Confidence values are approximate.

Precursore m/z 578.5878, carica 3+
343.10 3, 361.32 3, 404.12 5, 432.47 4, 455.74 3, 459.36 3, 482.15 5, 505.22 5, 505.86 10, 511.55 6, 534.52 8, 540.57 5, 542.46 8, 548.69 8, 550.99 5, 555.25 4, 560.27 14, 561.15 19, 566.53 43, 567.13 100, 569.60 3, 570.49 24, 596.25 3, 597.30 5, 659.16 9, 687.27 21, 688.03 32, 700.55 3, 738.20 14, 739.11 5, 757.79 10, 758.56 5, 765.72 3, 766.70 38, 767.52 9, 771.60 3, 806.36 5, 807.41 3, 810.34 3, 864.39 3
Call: NSGTGC[Carbamidomethyl]GHVGPIN[Deamidated]C[Carbamidomethyl]FR
Probability: 0.90
Alternative assignments: nothing close
Modified residues: carbamidomethylation on C6, deamidation on N13 and carbamidomethylation on C14
Calculated monoisotopic mass: 1732.7410 Da
Precursor error: +0.3 ppm
Precursor neutral mass: 1732.742 Da
Order not shown by the fragments: C6-G7, H8-V9, G10-I12, N13-R16
Peak identities:
  343.10 b4-NH3
  550.99 y9(2+)
  560.27 b6-NH3 or b12-H2O(2+)
  597.30 y4
  659.16 y11(2+)
  688.03 y12(2+)
  738.20 y13(2+)
  757.79 y14-H2O(2+)
  766.70 y14(2+)
  810.34 y15(2+)
  864.39 y7

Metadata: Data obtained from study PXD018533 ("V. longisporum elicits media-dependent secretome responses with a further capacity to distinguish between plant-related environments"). The sample is from Verticillium longisporum. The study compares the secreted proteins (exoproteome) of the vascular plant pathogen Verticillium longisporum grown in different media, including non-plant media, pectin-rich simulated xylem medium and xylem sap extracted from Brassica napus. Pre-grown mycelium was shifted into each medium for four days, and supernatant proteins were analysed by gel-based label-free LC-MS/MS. Conditions of this sample: strain: Vl43; material: culture supernatant (exoproteome); medium: simulated xylem medium; time: 4 days in test medium after 4 days pre-culture. Proteins were cut into peptides with trypsin. MS2 spectra: CID, acquired on LTQ Orbitrap Velos. Fragment m/z values are accurate only to about 0.5.